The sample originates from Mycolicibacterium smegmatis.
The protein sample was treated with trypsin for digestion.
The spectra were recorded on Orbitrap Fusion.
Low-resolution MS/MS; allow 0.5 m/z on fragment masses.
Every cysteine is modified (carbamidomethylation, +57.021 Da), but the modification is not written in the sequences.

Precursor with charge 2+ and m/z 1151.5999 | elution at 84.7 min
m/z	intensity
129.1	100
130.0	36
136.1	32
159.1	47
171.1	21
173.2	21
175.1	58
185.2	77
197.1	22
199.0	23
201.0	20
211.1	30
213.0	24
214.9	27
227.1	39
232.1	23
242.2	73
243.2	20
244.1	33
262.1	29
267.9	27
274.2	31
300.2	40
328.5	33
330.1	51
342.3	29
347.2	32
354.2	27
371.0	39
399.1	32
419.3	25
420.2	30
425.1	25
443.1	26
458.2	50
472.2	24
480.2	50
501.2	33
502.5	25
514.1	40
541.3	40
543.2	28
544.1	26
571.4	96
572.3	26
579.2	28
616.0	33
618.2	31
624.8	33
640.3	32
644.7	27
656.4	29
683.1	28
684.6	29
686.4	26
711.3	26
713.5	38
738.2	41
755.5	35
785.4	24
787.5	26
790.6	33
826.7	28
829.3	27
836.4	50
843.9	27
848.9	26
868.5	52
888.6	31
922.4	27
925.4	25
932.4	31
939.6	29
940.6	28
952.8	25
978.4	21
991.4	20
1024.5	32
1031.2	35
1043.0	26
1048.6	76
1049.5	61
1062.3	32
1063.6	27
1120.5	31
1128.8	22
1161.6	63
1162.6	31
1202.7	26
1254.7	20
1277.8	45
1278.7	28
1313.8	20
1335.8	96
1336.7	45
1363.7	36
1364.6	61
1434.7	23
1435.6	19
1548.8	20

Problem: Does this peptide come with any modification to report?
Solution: No modifications to list.

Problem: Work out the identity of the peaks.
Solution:
| m/z | ion |
|---|---|
| 175.1 | y1 |
| 185.2 | b2 |
| 262.1 | y2 |
| 480.2 | y4 |
| 541.3 | b5 |
| 571.4 | b11(2+) |
| 579.2 | y5 |
| 656.4 | b6 |
| 755.5 | b7 |
| 836.4 | y7 |
| 868.5 | b8 |
| 939.6 | b9 |
| 1048.6 | y9 |
| 1049.5 | y9+i |
| 1161.6 | y10 |
| 1162.6 | y10+i |
| 1254.7 | b12 |
| 1363.7 | y12 |
| 1434.7 | y13 |
| 1435.6 | y13+i |

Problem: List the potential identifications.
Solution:
* LALKDDVLASDLPDQEVFASR, probability 99%

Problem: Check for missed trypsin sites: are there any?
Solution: 1 found, after K4.

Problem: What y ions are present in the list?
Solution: y1, y2, y4, y5, y7, y9, y10, y12 and y13.

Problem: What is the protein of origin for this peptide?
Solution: NAD-specific glutamate dehydrogenase (gdh, A0R1C2), residues 1261 to 1281.

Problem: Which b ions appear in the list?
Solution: b2, b5, b6, b7, b8, b9, b11 and b12.